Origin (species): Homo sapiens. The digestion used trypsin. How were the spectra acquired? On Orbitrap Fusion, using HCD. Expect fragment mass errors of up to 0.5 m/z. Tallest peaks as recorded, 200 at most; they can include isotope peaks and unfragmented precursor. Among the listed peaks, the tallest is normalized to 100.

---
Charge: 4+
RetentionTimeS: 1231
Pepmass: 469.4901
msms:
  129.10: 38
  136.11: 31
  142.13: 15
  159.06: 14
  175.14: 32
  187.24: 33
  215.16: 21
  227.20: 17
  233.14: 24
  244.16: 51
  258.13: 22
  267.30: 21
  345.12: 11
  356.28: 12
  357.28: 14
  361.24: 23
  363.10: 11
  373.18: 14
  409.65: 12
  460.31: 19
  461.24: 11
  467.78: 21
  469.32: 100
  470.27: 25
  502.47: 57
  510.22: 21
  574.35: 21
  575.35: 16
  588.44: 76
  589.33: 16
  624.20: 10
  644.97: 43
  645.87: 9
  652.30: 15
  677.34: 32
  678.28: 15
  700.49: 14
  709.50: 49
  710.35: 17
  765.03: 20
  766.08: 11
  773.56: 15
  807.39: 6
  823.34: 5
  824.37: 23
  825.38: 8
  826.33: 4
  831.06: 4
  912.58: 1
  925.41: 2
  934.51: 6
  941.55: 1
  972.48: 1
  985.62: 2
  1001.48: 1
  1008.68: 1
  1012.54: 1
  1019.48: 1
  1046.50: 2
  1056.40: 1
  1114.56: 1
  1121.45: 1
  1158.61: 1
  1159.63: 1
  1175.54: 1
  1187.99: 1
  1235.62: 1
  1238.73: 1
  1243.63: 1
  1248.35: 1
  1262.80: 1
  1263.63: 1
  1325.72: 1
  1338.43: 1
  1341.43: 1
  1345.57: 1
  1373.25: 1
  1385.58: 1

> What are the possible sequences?
LTDQEIGDGKGLDMARR
ID confidence: 0.99

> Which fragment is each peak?
y11 2+	588.44
y9 2+	502.47
y13 2+	709.50
y12 2+	644.97
a2	187.24
y1	175.14
b2	215.16
y4 2+	267.30
y14 2+	773.56
b6 or y13-H2O 2+	700.49
y7 2+	409.65
y15 2+	831.06
y9-H2O	985.62
b11	1114.56

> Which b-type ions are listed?
b2 and b11.